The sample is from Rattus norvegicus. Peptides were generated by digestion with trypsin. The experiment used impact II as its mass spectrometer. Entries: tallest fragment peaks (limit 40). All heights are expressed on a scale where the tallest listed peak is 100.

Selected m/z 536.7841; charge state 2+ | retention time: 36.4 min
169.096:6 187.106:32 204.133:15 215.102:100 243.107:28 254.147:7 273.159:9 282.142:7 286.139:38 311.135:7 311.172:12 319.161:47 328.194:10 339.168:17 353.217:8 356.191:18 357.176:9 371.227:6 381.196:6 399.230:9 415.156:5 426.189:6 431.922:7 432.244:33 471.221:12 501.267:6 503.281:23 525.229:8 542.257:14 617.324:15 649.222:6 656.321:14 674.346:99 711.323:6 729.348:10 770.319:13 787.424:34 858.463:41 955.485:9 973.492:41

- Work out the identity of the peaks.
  {"187.106": "a2", "204.133": "y2", "215.102": "b2", "243.107": "internal GNA", "286.139": "b3", "319.161": "y3", "356.191": "internal ALGN", "357.176": "internal DALG", "432.244": "y4", "503.281": "y5", "617.324": "y6", "674.346": "y7", "787.424": "y8", "858.463": "y9", "955.485": "y10-18", "973.492": "y10"}

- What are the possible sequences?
    VDALGNAIDGK	confident

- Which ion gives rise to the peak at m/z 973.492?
  At m/z 973.492: y10, corresponding to the last 10 residues (DALGNAIDGK), charge 1+.

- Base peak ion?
  The ion b2 accounts for m/z 215.102: the first 2 residues (VD), charge 1+.